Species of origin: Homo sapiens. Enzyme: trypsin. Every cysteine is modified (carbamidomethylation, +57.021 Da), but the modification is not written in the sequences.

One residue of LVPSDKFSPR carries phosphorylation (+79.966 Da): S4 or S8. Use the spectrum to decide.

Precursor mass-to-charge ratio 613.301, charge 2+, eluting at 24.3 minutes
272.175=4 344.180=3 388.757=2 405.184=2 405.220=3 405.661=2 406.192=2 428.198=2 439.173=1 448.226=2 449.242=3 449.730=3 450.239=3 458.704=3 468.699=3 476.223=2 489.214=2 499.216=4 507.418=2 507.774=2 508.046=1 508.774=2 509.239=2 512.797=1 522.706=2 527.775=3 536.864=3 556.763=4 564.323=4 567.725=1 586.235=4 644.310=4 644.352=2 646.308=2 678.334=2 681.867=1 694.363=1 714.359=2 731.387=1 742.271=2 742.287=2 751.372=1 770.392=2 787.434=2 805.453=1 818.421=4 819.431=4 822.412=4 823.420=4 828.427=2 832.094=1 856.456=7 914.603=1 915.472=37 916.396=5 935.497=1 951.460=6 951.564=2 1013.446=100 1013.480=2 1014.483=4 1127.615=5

Checked against y_3 at 439.173, y_4 at 586.235 and b_7 at 787.434: S8 fits, no fit for S4. The site turns out to be S8: LVPSDKFS[Phospho]PR.

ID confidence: 99%
What each peak is: 272.175 -> y_2, 439.173 -> y_3, 458.704 -> y_7(2+), 507.774 -> y_9-H3PO4(2+), 556.763 -> y_9(2+), 564.323 -> p-H3PO4(2+), 586.235 -> y_4, 731.387 -> y_6-H3PO4, 742.287 -> internal PSDKFS[Phospho], 787.434 -> b_7, 818.421 -> y_7-H3PO4, 819.431 -> y_7-H3PO4 13C, 856.456 -> b_8-H3PO4, 915.472 -> y_8-H3PO4, 916.396 -> y_7, 1013.446 -> y_8